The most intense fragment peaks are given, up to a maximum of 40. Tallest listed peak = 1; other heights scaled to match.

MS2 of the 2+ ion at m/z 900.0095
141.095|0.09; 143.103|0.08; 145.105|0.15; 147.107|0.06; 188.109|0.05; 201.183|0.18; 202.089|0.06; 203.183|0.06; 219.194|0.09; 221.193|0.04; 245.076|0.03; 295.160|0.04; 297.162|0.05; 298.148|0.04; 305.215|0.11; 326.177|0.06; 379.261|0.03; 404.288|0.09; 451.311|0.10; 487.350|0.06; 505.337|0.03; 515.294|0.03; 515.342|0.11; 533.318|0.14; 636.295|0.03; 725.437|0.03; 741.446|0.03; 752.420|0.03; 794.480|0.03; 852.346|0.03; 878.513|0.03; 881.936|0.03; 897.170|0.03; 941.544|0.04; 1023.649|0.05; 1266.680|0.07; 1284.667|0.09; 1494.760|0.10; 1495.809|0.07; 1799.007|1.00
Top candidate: [+304.2054]-VEPLDFGGTQK[+304.2054]
Reliability: 0.90
Modified residues: an iTRAQ 8-plex tag on the N-terminus and an iTRAQ 8-plex tag on K11; Chemical formula: C67[13C]14H131N19[15N]2O24; Calculated monoisotopic mass: 1798.0086 Da; Precursor mass error: -2.3 ppm; Bond coverage: 5 of 10; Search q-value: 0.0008; Protein: Beta-hexosaminidase subunit beta (HEXB, P07686); Protein's organism: Homo sapiens; Neutral mass: 1798.004 Da; Residues whose order the peaks leave open: P3-D5, G7-Q10
Interpreted peaks: {"305.215": "cleaved tag", "404.288": "b1", "451.311": "y1", "505.337": "a2", "533.318": "b2", "725.437": "b4-H2O", "794.480": "y5", "941.544": "y6", "1266.680": "y9", "1799.007": "parent"}

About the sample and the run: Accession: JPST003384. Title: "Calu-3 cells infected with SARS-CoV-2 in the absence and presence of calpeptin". Organism: Homo sapiens. The protease used was trypsin. Tandem mass spectra were obtained on TripleTOF 5600.